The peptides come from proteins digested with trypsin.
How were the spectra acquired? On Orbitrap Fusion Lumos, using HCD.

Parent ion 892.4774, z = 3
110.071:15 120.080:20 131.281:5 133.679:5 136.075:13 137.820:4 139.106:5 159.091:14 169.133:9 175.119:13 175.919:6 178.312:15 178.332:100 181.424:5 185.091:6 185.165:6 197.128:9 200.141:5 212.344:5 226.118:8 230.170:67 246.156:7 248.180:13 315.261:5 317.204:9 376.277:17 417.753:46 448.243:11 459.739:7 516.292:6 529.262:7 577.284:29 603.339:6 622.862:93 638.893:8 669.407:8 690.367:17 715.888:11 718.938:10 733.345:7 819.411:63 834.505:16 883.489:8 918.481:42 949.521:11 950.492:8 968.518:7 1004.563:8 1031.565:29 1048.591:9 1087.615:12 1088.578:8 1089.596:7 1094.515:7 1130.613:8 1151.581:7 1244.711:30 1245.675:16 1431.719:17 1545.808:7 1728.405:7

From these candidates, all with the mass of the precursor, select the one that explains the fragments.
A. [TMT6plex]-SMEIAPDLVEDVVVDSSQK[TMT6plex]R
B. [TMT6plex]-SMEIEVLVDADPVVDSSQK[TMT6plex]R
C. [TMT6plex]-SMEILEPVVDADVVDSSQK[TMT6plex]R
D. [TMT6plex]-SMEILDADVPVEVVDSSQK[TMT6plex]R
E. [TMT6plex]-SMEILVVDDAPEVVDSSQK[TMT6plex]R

B, which is [TMT6plex]-SMEIEVLVDADPVVDSSQK[TMT6plex]R.

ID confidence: 0.99
Fragment matches: 169.133 is internal PV-CO, 175.119 is y1, 197.128 is internal PV, 230.170 is whole tag, 317.204 is b1, 417.753 is y5^2+, 448.243 is b2, 516.292 is y7-NH3^2+, 577.284 is b3, 622.862 is y9^2+, 690.367 is b4, 715.888 is y11^2+, 819.411 is b5, 834.505 is y5, 918.481 is b6, 949.521 is y6, 1031.565 is b7, 1048.591 is y7, 1130.613 is b8, 1244.711 is y9, 1245.675 is b9, 1431.719 is b11, 1545.808 is y12